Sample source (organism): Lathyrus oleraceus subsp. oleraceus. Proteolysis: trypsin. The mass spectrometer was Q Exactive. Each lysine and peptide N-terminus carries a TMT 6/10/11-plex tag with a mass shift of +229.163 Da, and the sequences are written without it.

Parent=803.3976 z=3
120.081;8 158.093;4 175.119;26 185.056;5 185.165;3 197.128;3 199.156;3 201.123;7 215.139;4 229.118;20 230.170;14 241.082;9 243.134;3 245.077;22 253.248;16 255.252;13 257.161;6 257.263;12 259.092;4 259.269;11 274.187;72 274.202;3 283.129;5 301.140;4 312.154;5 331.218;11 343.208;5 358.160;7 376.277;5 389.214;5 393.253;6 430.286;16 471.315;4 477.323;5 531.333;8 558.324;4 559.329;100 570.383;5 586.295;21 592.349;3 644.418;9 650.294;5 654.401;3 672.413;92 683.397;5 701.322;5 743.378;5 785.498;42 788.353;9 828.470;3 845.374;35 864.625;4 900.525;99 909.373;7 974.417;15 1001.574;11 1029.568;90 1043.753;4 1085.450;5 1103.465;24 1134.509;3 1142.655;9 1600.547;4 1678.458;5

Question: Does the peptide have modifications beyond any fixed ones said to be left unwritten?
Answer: Yes. What should be reported: oxidation on M16.

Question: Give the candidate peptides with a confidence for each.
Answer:
1. TVEILDELVEEGSDNM(ox)DVR (very high)

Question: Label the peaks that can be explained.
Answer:
mz,ion
158.093,y1-NH3
175.119,y1
201.123,internal-VE-CO
215.139,internal-EI-CO
229.118,internal-VE
230.170,cleaved tag
241.082,internal-EE-H2O
243.134,internal-EI
245.077,internal-DE
257.161,y2-NH3
259.092,internal-EE
274.187,y2
331.218,b1
358.160,internal-LDE
389.214,y3
430.286,b2
531.333,a3
559.329,b3
586.295,y5-CH4SO
644.418,a4
650.294,y5
654.401,b4-H2O
672.413,b4
701.322,y6-CH4SO
785.498,b5
788.353,y7-CH4SO
845.374,y8-CH4SO
900.525,b6
909.373,y8
974.417,y9-CH4SO
1001.574,a7
1029.568,b7
1103.465,y10-CH4SO
1142.655,b8

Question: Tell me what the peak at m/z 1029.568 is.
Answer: It is b7 at m/z 1029.568: the first 7 residues (TVEILDE), charge 1+.

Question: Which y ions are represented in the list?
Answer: y1, y2, y3, y5 and y8.

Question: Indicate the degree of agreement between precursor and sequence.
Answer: The computed m/z is 803.3949; the error is therefore +3.4 ppm.